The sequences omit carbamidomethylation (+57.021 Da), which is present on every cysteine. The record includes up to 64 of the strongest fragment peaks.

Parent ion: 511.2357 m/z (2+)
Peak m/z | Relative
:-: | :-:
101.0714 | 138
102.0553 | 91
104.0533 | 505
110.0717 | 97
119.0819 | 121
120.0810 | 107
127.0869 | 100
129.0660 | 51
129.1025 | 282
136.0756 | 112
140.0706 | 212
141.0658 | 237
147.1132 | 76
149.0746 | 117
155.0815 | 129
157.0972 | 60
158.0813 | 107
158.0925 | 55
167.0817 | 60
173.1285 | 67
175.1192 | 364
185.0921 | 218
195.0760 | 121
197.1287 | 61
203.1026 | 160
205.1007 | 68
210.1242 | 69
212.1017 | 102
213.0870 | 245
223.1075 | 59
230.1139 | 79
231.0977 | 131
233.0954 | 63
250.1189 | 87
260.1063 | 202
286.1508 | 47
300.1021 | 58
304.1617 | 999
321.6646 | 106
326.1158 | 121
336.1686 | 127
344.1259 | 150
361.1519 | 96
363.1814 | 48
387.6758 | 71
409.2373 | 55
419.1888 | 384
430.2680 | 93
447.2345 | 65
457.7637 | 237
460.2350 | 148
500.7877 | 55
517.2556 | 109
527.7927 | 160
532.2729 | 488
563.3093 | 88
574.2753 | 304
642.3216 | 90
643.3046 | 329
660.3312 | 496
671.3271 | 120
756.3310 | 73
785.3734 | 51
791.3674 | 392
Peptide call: ETMQIDER
Certainty: 0.99
Elemental formula: C40H68N12O17S; Monoisotopic mass: 1020.4546 Da; Precursor error: +2.2 ppm; Protein match: Pre-mRNA-splicing factor SLU7 (SLU7, O95391); Location: 541-548; Organism: Homo sapiens; Measured neutral mass: 1020.457 Da; Stretches of unproven order: E1-T2
Interpreted peaks: 304.1617 [y2], 104.0533 [imm(M)], 660.3312 [y5], 532.2729 [y4], 791.3674 [y6], 419.1888 [y3], 175.1192 [y1], 643.3046 [y5-NH3], 213.0870 [b2-H2O], 260.1063 [internal MQ], 203.1026 [a2], 344.1259 [b3-H2O], 101.0714 [imm(Q)], 231.0977 [b2], 321.6646 [y5-H2O++], 361.1519 [internal TMQ], 102.0553 [a1], 642.3216 [y5-H2O], 387.6758 [y6-NH3++], 205.1007 [internal TM-CO], 233.0954 [internal TM], 158.0925 [y1-NH3], 286.1508 [y2-H2O]

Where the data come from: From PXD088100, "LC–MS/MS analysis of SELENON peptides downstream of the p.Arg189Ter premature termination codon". Sample origin: Homo sapiens. Conditions of this sample: strain: HEK293; material: cultured cells; genotype: expressing SELENON R189* nonsense variant (FLAG-tagged); treatment: sodium selenite; dose: 1 µM; extract: whole-cell lysate, gel-separated. The enzyme used for digestion was trypsin. These are HCD spectra acquired on Q Exactive.